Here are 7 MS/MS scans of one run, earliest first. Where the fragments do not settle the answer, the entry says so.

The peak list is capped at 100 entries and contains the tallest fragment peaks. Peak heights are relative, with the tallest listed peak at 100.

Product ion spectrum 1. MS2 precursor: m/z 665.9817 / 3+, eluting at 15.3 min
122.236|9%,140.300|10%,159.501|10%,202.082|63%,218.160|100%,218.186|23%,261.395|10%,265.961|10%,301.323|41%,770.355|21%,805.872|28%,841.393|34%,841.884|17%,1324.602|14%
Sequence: SNIAATNSGSNSN[Deamidated]GATRTSGK
Probability: 65%
Other candidates: SNIAATNSGSN[Deamidated]SNGATRTSGK, probability 15%
Fragment annotation under the best match:
b(2) 202.082
y(16)^2 770.355
y(17)^2 805.872
y(18)^2 841.393
y(14) 1324.602

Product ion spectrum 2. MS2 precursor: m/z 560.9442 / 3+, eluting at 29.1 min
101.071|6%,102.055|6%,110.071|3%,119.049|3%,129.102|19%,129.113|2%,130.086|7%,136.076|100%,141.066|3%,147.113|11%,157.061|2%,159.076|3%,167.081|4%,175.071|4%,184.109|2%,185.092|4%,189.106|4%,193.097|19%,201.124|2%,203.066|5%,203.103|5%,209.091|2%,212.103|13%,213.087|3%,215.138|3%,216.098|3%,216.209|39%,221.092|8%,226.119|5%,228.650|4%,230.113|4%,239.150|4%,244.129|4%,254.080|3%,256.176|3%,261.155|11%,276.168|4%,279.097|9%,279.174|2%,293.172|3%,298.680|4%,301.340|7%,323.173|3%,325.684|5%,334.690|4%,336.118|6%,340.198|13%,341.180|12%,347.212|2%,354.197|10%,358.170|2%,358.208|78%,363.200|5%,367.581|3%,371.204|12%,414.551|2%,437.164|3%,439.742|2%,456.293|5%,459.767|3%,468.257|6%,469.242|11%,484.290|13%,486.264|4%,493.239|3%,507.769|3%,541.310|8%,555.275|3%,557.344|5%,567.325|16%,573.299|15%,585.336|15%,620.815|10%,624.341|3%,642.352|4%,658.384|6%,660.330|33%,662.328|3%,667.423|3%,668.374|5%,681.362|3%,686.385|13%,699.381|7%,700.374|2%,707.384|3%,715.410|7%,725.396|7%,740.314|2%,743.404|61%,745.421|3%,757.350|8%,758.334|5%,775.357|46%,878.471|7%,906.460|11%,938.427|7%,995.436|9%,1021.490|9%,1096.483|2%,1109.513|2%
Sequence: VRDITTGYDSSQPNK
Probability: 99%
Other candidates: -
Theoretical neutral mass: 1679.8115 Da
Precursor error: -0.4 ppm
Fragment annotation:
imm. Q 101.071
y(1)-H2O 129.102
imm. R 129.113
y(1)-NH3 130.086
imm. Y 136.076
int(TG-H2O) 141.066
y(1) 147.113
int(SS-H2O) 157.061
int(TG) 159.076
int(SS) 175.071
int(PN-CO) 184.109
int(TT-H2O) 185.092
int(GY-CO) 193.097
int(DS) 203.066
int(TT) 203.103
int(PN) 212.103
int(IT) 215.138
int(SQ) 216.098
int(GY) 221.092
int(QP) 226.119
b(2)-NH3 239.150
y(2)-NH3 244.129
b(2) 256.176
y(2) 261.155
int(YD) 279.097
b(5)^2 293.172
b(6)-H2O^2 334.690
int(GYD) 336.118
y(3)-H2O 340.198
y(3)-NH3 341.180
y(3) 358.208
b(7)-H2O^2 363.200
b(3) 371.204
int(TGYD) 437.164
a(4) 456.293
y(4)-H2O 468.257
y(4)-NH3 469.242
b(4) 484.290
y(4) 486.264
p-NH3^3 555.275
b(5)-H2O 567.325
y(5) 573.299
b(5) 585.336
a(6) 658.384
y(6) 660.330
b(6)-H2O 668.374
b(6) 686.385
a(7) 715.410
b(7)-H2O 725.396
b(7) 743.404
y(7)-H2O 757.350
y(7)-NH3 758.334
y(7) 775.357
a(8) 878.471
b(8) 906.460
y(8) 938.427
y(9) 995.436
b(9) 1021.490
y(10) 1096.483

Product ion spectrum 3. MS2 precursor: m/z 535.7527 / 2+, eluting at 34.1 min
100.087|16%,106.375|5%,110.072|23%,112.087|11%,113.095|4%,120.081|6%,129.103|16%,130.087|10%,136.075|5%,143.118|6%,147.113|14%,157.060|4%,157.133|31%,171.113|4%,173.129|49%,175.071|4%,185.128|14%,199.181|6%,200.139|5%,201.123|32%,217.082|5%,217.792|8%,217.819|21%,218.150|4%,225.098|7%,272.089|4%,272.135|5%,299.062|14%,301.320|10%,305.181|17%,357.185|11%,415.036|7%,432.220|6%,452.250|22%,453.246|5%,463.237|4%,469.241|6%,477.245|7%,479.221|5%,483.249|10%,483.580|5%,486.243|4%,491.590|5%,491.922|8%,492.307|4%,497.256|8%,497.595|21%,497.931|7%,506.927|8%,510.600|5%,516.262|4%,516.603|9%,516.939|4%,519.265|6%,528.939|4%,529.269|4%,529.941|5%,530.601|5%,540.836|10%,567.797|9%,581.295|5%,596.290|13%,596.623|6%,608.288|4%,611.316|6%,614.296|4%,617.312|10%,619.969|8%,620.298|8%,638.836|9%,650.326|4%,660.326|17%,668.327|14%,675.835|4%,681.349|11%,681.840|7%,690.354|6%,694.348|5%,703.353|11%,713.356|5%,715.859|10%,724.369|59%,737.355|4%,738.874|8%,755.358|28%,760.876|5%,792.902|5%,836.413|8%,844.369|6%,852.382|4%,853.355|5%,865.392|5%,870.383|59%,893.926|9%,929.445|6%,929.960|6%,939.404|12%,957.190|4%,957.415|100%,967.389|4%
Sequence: ISN[Deamidated]SSEFSAK
Probability: 99%
Other candidates: -
Theoretical neutral mass: 1069.4928 Da
Precursor error: -1.8 ppm
Fragment annotation:
imm. F 120.081
y(1)-H2O 129.103
y(1)-NH3 130.087
y(1) 147.113
a(2) 173.129
y(2)-H2O 200.139
b(2) 201.123
y(2) 218.150
y(3) 305.181
y(4) 452.250
y(5) 581.295
y(6) 668.327
y(7)-H2O 737.355
y(7) 755.358
y(8)-H2O 852.382
b(8) 853.355
y(8) 870.383
y(9)-H2O 939.404
y(9) 957.415

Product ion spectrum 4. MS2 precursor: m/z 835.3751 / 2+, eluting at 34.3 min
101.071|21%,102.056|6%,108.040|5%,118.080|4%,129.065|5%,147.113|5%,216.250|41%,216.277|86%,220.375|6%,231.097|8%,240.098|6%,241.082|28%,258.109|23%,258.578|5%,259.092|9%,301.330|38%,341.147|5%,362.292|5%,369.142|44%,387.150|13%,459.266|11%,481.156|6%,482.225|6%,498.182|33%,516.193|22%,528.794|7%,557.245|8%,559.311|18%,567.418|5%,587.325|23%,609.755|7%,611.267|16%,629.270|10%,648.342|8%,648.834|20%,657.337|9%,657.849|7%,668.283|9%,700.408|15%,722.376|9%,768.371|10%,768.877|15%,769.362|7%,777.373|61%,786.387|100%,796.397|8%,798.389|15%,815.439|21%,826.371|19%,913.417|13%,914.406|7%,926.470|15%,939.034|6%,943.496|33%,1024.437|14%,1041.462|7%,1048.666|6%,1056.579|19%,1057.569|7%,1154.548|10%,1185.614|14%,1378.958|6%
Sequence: EEQELQDIQSRS[Phospho]K
Probability: 80%
Other candidates: EEQELQDIQS[Phospho]RSK, probability 20%
Fragment annotation under the best match:
imm. Q 101.071
a(1) 102.056
y(1) 147.113
a(2) 231.097
int(EQ-H2O) 240.098
b(2)-H2O 241.082
int(EQ) 258.109
b(2) 259.092
b(3)-H2O 369.142
b(3) 387.150
y(4)-H3PO4 459.266
b(4)-H2O 498.182
b(4) 516.193
y(9)-H3PO4^2 528.794
y(4) 557.245
y(5)-H3PO4 587.325
b(5)-H2O 611.267
b(5) 629.270
y(11)-H3PO4^2 657.337
y(5)-NH3 668.283
y(6)-H3PO4 700.408
p-H3PO4^2 786.387
y(6) 798.389
y(7)-H3PO4 815.439
p-H2O^2 826.371
y(7) 913.417
y(8)-H3PO4 943.496
y(8)-NH3 1024.437
y(8) 1041.462
y(9)-H3PO4 1056.579
y(9) 1154.548
y(10)-H3PO4 1185.614

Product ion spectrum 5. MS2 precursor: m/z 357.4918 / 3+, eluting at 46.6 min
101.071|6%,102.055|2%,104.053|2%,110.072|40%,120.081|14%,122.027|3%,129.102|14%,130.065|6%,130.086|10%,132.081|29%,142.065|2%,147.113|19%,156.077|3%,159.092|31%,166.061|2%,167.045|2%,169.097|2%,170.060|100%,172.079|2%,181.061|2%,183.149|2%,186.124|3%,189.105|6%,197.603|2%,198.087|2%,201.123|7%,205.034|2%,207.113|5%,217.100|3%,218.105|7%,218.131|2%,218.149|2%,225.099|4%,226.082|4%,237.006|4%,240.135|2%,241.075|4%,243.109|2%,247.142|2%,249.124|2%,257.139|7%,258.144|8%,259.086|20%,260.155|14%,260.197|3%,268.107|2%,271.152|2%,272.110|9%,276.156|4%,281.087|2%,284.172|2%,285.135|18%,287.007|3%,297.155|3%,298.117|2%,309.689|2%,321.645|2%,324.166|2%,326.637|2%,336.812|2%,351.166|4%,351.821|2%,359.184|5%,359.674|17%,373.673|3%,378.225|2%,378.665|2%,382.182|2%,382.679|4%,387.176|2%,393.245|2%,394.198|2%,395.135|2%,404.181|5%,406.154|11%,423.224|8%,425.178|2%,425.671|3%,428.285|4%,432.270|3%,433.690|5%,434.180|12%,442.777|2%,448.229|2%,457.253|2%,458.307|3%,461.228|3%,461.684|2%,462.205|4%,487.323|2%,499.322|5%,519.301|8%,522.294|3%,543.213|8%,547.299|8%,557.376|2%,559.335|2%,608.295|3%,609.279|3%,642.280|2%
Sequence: WQNVHFHC
Probability: 90%
Other candidates: -
Theoretical neutral mass: 1069.4552 Da
Precursor error: -1.5 ppm
Fragment annotation:
imm. Q 101.071
imm. H 110.072
imm. F 120.081
y(1) 122.027
imm. W 159.092
y(2)-H2O 241.075
y(2) 259.086
y(4)^2 272.110
b(2)-NH3 298.117
y(5)^2 321.645
p-NH3^3 351.821
y(6)^2 378.665
y(3) 406.154
y(7)-NH3^2 434.180
y(4) 543.213
y(5) 642.280

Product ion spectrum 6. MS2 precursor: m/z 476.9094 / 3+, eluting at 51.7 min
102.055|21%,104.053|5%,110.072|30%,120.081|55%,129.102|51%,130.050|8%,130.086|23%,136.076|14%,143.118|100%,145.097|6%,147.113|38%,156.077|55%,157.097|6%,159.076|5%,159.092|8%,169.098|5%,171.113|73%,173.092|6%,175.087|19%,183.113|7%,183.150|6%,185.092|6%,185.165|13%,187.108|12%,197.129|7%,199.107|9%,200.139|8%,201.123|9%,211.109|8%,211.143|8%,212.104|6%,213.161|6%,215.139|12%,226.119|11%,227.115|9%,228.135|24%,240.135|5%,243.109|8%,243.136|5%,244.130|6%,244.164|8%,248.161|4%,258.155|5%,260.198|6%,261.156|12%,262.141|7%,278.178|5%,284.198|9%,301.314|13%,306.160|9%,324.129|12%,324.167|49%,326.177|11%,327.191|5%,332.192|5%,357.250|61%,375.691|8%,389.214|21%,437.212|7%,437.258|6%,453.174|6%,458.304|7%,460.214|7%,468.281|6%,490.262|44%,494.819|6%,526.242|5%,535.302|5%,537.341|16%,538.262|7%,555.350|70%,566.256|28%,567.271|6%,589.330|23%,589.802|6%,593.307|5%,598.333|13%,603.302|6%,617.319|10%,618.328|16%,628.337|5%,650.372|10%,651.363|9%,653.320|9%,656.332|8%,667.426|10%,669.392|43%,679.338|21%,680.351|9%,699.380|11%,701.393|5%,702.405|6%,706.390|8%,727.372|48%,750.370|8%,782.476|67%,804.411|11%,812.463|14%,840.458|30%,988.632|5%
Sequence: LEGHELPSELPAH
Probability: 99%
Other candidates: -
Theoretical neutral mass: 1427.7045 Da
Precursor error: +1.3 ppm
Fragment annotation:
imm. E 102.055
imm. H 110.072
y(1) 156.077
a(2) 215.139
y(2) 227.115
b(2) 243.136
y(3) 324.167
y(7)^2 375.691
b(4) 437.212
y(4) 437.258
a(5) 538.262
b(5) 566.256
y(6) 653.320
b(6) 679.338
y(7) 750.370

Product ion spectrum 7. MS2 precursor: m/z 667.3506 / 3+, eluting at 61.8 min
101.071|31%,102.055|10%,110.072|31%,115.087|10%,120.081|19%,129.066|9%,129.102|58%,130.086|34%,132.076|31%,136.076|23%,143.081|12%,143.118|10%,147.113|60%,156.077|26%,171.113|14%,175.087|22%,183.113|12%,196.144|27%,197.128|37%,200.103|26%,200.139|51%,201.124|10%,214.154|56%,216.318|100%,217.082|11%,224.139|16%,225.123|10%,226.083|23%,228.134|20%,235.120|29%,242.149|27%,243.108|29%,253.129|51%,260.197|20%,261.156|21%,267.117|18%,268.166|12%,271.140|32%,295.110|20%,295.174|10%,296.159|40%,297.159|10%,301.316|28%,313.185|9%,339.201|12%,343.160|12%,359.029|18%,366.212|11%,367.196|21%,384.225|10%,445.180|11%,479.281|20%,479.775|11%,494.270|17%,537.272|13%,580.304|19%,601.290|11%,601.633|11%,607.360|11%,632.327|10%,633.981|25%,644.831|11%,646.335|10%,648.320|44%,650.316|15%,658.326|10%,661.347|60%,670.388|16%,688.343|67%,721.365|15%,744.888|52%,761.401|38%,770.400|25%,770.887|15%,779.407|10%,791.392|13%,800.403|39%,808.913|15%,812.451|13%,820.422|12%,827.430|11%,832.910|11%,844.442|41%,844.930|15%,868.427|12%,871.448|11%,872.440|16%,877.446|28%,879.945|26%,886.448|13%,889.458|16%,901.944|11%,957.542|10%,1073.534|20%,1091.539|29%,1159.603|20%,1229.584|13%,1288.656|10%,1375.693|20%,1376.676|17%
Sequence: QLAAQISESDLNERLANK
Probability: 99%
Other candidates: -
Theoretical neutral mass: 1999.0334 Da
Precursor error: -1.7 ppm
Fragment annotation:
a(1) 101.071
imm. E 102.055
y(1)-H2O 129.102
y(1)-NH3 130.086
y(1) 147.113
a(2) 214.154
b(2)-H2O 224.139
b(2)-NH3 225.123
b(2) 242.149
y(2) 261.156
int(AAQ) 271.140
b(3)-H2O 295.174
b(3)-NH3 296.159
b(3) 313.185
int(DLN) 343.160
b(4)-H2O 366.212
b(4)-NH3 367.196
b(4) 384.225
y(8)^2 479.281
b(5)-H2O 494.270
y(10)^2 580.304
b(6)-H2O 607.360
y(11)^2 644.831
p-H2O^3 661.347
y(12)^2 688.343
y(13)^2 744.888
y(14)-NH3^2 800.403
y(14)^2 808.913
y(7)-NH3 827.430
y(15)^2 844.442
y(16)-NH3^2 871.448
y(16)^2 879.945
y(8) 957.542
y(10) 1159.603
y(11) 1288.656
y(12) 1375.693

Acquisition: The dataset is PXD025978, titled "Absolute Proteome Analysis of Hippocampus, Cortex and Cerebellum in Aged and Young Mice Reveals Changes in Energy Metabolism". Source organism: Mus musculus. Sample conditions: strain: C57BL/10J; extract: SDS lysate, MED FASP LysC and trypsin digest. The proteins underwent trypsin digestion. Instrument and fragmentation method: Q Exactive HF, HCD.